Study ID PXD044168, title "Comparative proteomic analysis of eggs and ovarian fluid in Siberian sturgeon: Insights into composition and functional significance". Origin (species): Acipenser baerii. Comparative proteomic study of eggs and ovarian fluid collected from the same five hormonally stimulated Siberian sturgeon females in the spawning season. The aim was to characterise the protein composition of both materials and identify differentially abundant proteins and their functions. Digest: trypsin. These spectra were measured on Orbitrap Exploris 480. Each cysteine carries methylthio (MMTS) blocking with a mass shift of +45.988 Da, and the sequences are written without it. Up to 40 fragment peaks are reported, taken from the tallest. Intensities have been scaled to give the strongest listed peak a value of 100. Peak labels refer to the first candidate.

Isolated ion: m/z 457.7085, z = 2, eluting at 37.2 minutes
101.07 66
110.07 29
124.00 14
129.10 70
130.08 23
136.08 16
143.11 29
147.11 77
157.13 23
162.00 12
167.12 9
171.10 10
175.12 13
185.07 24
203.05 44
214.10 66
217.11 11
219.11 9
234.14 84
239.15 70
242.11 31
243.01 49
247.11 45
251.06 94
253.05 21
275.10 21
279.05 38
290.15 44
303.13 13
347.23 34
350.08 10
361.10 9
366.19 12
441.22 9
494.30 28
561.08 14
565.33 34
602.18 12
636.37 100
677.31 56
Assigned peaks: 347.23 is y3 +LSK | 494.30 is y4 +F | 565.33 is y5 +A | 636.37 is y6 +A | 279.05 is b2 +CE | 350.08 is b3 +A | 217.11 is y2-NH3
Best candidate: CEAAFLSK, 98%
Modifications: only the fixed ones; Molecular formula: C39H63N9O12S2; Calculated mass: 913.4038 Da; Share of listed intensity explained: 19%; Bond coverage: 4 of 7; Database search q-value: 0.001; Precursor neutral mass: 913.402 Da